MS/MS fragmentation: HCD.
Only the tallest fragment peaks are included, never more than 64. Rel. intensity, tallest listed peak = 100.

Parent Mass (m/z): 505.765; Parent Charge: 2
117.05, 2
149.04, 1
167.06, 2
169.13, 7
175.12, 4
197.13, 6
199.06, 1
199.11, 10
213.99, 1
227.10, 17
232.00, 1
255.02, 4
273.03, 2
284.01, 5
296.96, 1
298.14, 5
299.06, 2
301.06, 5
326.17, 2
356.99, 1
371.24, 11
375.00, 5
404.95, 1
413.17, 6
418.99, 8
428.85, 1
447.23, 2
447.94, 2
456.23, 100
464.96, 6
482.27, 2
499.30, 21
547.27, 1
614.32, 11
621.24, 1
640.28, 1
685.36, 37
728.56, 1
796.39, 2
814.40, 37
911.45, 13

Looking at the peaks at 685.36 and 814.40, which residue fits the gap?
The residue mass of glutamate (E) is 129.04, which matches the gap of 129.04.

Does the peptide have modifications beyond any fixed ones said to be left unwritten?
Nope.

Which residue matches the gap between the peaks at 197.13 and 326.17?
Subtraction gives 129.04, which matches the residue mass of glutamate (E) (129.04).

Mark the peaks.
y8²⁺ 456.23
y6 685.36
y7 814.40
y4 499.30
int(PE) 227.10
y8 911.45
y3 371.24
y5 614.32
int(PE-CO) 199.11
a2 169.13
int(PEAD) 413.17
b2 197.13
int(PEA) 298.14
y1 175.12
y4-NH3 482.27
y8-H2O²⁺ 447.23
y7-H2O 796.39
b3 326.17

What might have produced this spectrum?
VPEADQPVR - 0.99